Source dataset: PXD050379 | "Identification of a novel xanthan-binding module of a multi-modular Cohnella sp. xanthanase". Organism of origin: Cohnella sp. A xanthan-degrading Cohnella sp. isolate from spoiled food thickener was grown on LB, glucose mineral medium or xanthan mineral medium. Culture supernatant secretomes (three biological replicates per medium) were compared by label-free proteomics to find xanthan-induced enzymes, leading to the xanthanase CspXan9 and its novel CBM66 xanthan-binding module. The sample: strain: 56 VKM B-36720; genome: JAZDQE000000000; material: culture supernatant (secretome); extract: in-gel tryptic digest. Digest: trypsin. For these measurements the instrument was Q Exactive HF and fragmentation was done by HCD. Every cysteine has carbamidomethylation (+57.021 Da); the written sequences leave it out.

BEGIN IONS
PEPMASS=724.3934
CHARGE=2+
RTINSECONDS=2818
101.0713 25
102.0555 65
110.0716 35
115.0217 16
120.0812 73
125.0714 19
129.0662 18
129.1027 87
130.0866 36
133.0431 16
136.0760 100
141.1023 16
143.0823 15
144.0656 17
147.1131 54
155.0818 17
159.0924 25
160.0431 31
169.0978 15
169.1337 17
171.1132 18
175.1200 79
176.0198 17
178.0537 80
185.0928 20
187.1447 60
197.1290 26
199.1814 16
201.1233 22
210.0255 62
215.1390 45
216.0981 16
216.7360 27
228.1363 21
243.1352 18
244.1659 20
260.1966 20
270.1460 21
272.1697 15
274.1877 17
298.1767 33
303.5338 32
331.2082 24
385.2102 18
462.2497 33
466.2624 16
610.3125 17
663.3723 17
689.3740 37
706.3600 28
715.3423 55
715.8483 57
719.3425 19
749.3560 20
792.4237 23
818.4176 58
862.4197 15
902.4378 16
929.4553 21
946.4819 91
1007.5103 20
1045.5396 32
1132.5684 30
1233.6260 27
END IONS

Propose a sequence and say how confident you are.
LTTSVQENIMGVR [good, 90%]

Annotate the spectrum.
y1 = 175.1200; y2 = 274.1877; y3 = 331.2082; y4 = 462.2497; y6 = 689.3740; y7 = 818.4176; y8 = 946.4819; y9 = 1045.5396; y10 = 1132.5684; y11 = 1233.6260; b2 = 215.1390; y8-NH3 = 929.4553; b2-H2O = 197.1290; b3-H2O = 298.1767; b4-H2O = 385.2102; a2 = 187.1447; imm Q = 101.0713; imm E = 102.0555

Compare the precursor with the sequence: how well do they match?
The m/z should be 724.3823 in theory, so the error is +15.3 ppm.